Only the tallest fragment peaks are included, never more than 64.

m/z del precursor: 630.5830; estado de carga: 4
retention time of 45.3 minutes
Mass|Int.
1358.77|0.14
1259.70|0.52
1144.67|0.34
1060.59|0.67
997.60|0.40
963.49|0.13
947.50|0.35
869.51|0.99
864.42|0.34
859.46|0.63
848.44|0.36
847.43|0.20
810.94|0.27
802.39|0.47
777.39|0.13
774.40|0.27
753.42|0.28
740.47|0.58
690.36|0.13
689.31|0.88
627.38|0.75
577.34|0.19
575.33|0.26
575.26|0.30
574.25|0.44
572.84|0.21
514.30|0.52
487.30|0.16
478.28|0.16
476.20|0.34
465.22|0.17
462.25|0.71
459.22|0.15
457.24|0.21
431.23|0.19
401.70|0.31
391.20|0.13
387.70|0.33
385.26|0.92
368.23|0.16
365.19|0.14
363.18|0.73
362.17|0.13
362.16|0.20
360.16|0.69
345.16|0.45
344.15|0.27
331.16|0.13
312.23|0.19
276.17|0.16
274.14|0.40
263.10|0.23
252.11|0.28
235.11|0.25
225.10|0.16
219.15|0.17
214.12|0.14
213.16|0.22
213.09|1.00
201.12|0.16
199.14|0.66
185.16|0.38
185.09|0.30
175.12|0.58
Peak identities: y1 +R (175.12) | y3 +PL (385.26) | y4 +E (514.30) | y5 +I (627.38) | y6 +I (740.47) | y7 +E (869.51) | y8 +K (997.60) | y9 +F (1144.67) | y9²⁺ (572.84) | y10 +D (1259.70) | y11 +V (1358.77) | y12²⁺ +F (753.42) | y13²⁺ +D (810.94) | y14²⁺ +P (859.46) | b2 +SH (225.10) | b3 +H (362.16) | b4 +N (476.20) | b5 +V (575.26) | b7 +GG (689.31) | b7²⁺ (345.16) | b8 +L (802.39) | b8²⁺ (401.70) | y3-NH3 (368.23) | b3-H2O (344.15) | a8 (774.40) | internal PD-CO (185.09) | internal PD (213.09) | internal NV (214.12) | internal DF-CO (235.11) | internal HN (252.11) | internal DF (263.10) | internal FK (276.17) | internal PDF (360.16) | internal DFV (362.17) | internal DFK (391.20) | internal PDFV (459.22) | internal PDFVD (574.25)
Peptide call: SHHNVGGLPDFVDFKEIIEPLR (prob. 0.99)
Mods: none
Intensity explained: 65%
Species: Roseburia intestinalis
Precursor neutral mass: 2518.303 Da
Residues the ladder does not order: S1-H2, P20-L21

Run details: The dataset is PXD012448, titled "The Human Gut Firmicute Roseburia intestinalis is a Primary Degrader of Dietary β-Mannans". The sample derives from Roseburia intestinalis L1-82. Conditions of this sample: strain: L1-82; genome: PRJNA30005; medium: YCFA with 0.5% glucose; time: mid-exponential phase. Proteolytic enzyme: trypsin. For these measurements the instrument was Q Exactive and fragmentation was done by HCD.